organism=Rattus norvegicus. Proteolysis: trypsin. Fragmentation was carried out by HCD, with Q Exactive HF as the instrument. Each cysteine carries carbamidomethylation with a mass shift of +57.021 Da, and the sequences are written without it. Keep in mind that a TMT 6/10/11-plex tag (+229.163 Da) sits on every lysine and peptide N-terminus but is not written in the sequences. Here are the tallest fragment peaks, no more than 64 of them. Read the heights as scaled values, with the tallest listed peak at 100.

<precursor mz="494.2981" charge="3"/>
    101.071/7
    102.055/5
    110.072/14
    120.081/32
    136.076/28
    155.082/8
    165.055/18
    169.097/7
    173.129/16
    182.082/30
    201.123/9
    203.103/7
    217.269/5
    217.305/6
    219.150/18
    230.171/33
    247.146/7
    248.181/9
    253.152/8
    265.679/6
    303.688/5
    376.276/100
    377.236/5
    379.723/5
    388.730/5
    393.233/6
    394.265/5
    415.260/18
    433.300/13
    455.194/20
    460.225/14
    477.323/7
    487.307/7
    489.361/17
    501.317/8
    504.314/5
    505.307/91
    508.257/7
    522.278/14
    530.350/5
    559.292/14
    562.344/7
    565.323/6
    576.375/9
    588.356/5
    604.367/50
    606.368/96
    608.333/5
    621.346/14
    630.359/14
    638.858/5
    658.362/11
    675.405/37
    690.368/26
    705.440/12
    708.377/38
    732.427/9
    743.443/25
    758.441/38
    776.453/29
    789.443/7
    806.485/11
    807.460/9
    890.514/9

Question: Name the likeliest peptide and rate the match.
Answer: FQVATVTEK
Match probability: 99%

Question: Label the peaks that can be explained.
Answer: 101.07 = imm. Q, 102.06 = imm. E, 120.08 = imm. F, 173.13 = internal-TV-CO, 201.12 = internal-TV, 230.17 = intact tag, 303.69 = y3++, 376.28 = y1, 377.24 = b1, 487.31 = y2-H2O, 576.38 = a3, 588.36 = y3-H2O, 604.37 = b3, 606.37 = y3, 675.41 = b4, 705.44 = y4, 758.44 = b5-H2O, 776.45 = b5, 806.49 = y5

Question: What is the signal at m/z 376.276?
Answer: m/z 376.276 is due to y1, that is, the last residue (K), charge 1+.